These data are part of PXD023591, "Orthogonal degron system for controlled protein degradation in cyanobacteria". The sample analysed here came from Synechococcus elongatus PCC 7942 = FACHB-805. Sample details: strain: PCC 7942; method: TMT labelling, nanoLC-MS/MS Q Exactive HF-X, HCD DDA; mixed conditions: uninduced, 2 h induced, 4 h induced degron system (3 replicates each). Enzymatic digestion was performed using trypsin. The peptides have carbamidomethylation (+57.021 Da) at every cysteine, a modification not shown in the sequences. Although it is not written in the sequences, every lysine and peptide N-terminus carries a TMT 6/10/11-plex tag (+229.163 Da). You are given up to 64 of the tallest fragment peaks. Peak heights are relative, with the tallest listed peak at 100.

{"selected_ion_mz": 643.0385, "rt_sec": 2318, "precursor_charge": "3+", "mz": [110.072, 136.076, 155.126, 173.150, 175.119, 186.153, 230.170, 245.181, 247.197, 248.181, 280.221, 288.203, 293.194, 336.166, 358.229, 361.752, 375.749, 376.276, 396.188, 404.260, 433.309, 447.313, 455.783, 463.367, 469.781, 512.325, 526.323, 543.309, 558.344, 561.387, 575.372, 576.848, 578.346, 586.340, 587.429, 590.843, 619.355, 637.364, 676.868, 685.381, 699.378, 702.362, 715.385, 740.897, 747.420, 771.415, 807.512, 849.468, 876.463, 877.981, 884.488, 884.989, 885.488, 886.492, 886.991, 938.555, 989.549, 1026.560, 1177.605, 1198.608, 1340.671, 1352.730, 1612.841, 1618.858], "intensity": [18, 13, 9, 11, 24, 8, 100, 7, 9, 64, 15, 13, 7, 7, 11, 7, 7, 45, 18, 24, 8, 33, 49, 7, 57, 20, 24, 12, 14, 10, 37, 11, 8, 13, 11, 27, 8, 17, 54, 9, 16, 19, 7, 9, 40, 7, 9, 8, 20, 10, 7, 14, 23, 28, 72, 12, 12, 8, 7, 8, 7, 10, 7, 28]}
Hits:
#1 KYGMLEGDQAK (confidence 0.99)
Formula: C77[13C]12H146N17[15N]3O24S
Calculated mass: 1926.0853 Da
Error: +4.3 ppm
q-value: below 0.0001
Species: Synechococcus elongatus
Stretches of unproven order: none
Peak annotations: 136.08 -> Imm-Y, 230.17 -> whole tag, 375.75 -> b2++, 376.28 -> y1, 404.26 -> b3++, 447.31 -> y2, 469.78 -> b4++, 526.32 -> b5++, 558.34 -> y3-NH3, 575.37 -> y3, 587.43 -> b1, 590.84 -> b6++, 619.36 -> b7++, 637.36 -> precursor-NH3+++, 676.87 -> b8++, 740.90 -> b9++, 747.42 -> y5, 807.51 -> b3, 876.46 -> y6, 938.56 -> b4, 989.55 -> y7, 1177.61 -> y9, 1340.67 -> y10, 1352.73 -> b8